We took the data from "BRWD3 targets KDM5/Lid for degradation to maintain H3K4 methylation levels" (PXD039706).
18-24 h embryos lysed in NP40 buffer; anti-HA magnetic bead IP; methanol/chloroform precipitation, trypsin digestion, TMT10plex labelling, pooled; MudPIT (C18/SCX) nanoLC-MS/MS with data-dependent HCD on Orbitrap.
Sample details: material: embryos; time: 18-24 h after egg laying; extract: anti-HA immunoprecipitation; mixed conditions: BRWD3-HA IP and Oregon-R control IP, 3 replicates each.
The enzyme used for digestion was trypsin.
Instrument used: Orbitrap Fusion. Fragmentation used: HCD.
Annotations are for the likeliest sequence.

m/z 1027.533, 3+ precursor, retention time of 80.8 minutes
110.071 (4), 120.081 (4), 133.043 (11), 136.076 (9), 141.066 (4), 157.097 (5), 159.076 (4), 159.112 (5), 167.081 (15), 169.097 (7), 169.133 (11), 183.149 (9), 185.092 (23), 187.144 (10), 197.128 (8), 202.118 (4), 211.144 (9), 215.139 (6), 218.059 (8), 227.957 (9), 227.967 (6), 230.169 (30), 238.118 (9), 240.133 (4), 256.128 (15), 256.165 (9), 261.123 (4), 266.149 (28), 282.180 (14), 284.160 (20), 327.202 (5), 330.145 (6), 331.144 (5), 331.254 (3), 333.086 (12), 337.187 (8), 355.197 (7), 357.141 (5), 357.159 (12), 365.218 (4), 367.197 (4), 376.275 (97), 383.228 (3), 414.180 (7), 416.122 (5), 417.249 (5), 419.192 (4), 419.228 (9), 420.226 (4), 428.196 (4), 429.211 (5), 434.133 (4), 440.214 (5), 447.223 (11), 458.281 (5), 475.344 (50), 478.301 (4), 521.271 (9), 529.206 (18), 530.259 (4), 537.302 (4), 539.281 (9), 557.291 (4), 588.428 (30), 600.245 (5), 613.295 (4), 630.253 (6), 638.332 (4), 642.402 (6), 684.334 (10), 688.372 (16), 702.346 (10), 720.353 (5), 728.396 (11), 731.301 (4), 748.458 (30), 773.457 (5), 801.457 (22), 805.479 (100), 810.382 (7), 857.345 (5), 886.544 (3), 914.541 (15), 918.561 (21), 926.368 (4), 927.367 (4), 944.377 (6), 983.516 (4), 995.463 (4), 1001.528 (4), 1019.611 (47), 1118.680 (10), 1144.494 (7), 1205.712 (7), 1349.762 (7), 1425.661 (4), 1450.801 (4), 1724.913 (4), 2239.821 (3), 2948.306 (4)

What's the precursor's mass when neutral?
3079.577 Da [(m/z − 1.00728) × 3].

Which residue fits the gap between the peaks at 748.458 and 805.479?
It works out to 57.021, which fits glycine (G) (residue mass 57.021).

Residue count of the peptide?
The peptide has 28 residues.

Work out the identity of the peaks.
376.28: y1
475.34: y2
588.43: y3
748.46: y4
805.48: y5
918.56: y6
1019.61: y7
1118.68: y8
1205.71: y9
1349.76: y11
1450.80: y12
557.29: b6
720.35: b7
1001.53: b10
185.09: b2-18
256.13: b3-18
440.21: b5-18
539.28: b6-18
702.35: b7-18
983.52: b10-18
141.07: int(TG-18)
159.08: int(TG)
169.10: int(AP)
169.13: int(PV-28)
183.15: int(PL-28)
187.14: int(TL-28)
197.13: int(PV)
211.14: int(PL)
215.14: int(TL)
218.06: int(C[+57.0215]G)
261.12: int(YP)
266.15: int(PSV-18)
282.18: int(PLA)
284.16: int(PSV)
331.14: int(LGC[+57.0215])
333.09: int(C[+57.0215]GD)
355.20: int(APSV)
357.16: int(PVC[+57.0215])
414.18: int(PVC[+57.0215]G)
428.20: int(APVC[+57.0215])
434.13: int(C[+57.0215]GDT)
447.22: int(PSVY)
478.30: int(PLAPV)
529.21: int(PVC[+57.0215]GD)
630.25: int(PVC[+57.0215]GDT)
638.33: int(PLAPVC[+57.0215])
133.04: imm C(cam)
136.08: imm Y
230.17: intact tag

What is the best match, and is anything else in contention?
{"TTAPSVYPLAPVC[+57.0215]GDTTGSSVTLGC[+57.0215]LVK[+229.1629]": "near certain"}

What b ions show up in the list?
b6, b7 and b10.

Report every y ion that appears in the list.
y1, y2, y3, y4, y5, y6, y7, y8, y9, y11 and y12.

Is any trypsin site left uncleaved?
Zero missed sites.

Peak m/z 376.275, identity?
m/z 376.275 is y1: the last residue (K), charge 1+.